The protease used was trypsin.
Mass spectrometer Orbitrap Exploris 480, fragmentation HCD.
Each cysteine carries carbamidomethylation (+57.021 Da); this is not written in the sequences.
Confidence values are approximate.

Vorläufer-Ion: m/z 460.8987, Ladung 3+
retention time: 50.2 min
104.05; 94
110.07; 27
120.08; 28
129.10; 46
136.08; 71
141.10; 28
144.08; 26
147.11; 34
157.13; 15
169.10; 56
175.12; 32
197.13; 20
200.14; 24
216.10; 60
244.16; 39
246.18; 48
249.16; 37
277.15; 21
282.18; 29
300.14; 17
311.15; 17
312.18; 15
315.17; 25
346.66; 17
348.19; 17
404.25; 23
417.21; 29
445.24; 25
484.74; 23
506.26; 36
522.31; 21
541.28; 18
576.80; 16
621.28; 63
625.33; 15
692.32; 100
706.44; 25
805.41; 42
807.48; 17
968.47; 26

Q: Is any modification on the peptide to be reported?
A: No, none.

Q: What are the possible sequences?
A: MPALYIADGHHR (99%)

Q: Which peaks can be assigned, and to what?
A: 692.32 [y6] | 104.05 [Imm-M] | 136.08 [Imm-Y] | 621.28 [y5] | 169.10 [internal PA] | 805.41 [y7] | 249.16 [internal LY-CO] | 506.26 [y4] | 175.12 [y1] | 282.18 [internal PAL] | 141.10 [internal PA-CO] | 110.07 [Imm-H] | 968.47 [y8] | 445.24 [internal PALY] | 484.74 [y8++] | 277.15 [internal LY] | 541.28 [y9++] | 346.66 [y6++] | 300.14 [b3] | 348.19 [internal ALY] | 311.15 [y5++] | 576.80 [y10++] | 312.18 [y2] | 625.33 [y11++]

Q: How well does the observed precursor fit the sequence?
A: Referenced to the computed m/z of 460.8996, the error is -1.9 ppm.

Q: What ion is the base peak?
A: m/z 692.32 is y6: the last 6 residues (ADGHHR), charge 1+.